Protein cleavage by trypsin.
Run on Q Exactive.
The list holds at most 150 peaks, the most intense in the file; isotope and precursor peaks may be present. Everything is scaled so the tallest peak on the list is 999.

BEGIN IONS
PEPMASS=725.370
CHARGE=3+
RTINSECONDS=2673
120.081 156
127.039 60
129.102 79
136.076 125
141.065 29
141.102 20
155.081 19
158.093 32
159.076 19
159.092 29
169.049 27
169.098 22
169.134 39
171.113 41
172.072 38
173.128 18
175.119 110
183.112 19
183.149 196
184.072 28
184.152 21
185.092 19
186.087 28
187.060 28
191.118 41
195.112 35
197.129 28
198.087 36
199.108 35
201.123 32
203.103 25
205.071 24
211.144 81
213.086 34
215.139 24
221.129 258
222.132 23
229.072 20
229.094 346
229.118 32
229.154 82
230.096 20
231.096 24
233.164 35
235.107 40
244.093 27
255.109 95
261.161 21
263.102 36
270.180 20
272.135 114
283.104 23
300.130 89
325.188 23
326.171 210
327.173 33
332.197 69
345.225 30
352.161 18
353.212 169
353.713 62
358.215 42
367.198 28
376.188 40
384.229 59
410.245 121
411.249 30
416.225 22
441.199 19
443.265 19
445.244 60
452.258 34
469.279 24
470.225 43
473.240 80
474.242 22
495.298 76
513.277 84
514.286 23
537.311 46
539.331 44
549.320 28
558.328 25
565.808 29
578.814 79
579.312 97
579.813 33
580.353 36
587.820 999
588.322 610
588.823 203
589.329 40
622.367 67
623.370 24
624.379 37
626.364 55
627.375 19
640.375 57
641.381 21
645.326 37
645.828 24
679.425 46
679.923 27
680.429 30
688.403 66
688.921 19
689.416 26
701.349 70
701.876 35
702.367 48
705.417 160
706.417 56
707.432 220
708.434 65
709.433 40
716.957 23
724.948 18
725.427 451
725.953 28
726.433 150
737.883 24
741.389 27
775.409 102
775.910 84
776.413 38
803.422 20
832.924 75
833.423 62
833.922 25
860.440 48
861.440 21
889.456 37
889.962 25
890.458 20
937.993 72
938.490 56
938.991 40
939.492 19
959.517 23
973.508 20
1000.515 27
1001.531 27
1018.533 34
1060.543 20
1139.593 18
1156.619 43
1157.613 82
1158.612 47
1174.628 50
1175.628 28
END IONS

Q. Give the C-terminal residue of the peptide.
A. Arginine [R].

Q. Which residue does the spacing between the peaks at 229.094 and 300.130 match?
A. gap=71.036; residue=alanine (A); residue mass=71.037

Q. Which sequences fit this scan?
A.
1. GGNAPLDFIDPTVGDGFRGIR, high

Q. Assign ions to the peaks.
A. 175.119 y1, 345.225 y3, 705.417 y6, 353.212 y6(2+), 1174.628 y11, 587.820 y11(2+), 701.876 y13(2+), 775.409 y14(2+), 832.924 y15(2+), 937.993 y17(2+), 973.508 y18(2+), 229.094 b3, 300.130 b4, 158.093 y1-NH3, 803.422 y7-NH3, 860.440 y8-NH3, 1156.619 y11-H2O, 1157.613 y11-NH3, 578.814 y11-H2O(2+), 579.312 y11-NH3(2+), 283.104 b4-NH3, 272.135 a4, 141.102 internal AP-CO, 169.098 internal AP, 171.113 internal GI, 172.072 internal GN, 173.128 internal TV-CO, 183.112 internal TV-H2O, 183.149 internal PL-CO, 185.092 internal DP-CO, 186.087 internal NA, 199.108 internal PT, 201.123 internal TV, 211.144 internal PL, 213.086 internal DP, 229.118 internal LD, 233.164 internal FI-CO, 235.107 internal DF-CO, 261.161 internal FI, 263.102 internal DF, 326.171 internal PLD, 376.188 internal LDF, 470.225 internal PTVGD, 473.240 internal PLDF, 701.349 internal PLDFID, 120.081 imm. F, 184.152 internal PL-CO M+1, 230.096 b3 M+1, 327.173 internal PLD M+1, 353.713 y6(2+) M+1, 474.242 internal PLDF M+1, 579.813 y11-NH3(2+) M+1, 588.322 y11(2+) M+1, 588.823 y11(2+) M+2, 589.329 y11(2+) M+3, 706.417 y6 M+1, 775.910 y14(2+) M+1, 776.413 y14(2+) M+2, 833.423 y15(2+) M+1, 833.922 y15(2+) M+2, 861.440 y8-NH3 M+1, 938.490 y17(2+) M+1, 938.991 y17(2+) M+2, 939.492 y17(2+) M+3, 1158.612 y11-NH3 M+1, 1175.628 y11 M+1

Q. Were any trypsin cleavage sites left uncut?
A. The peptide has 1, after R18.

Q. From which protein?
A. DUF1929-domain-containing protein (AA0117_g11091, A0A177E5Z1, Alternaria alternata), residues 393 to 413.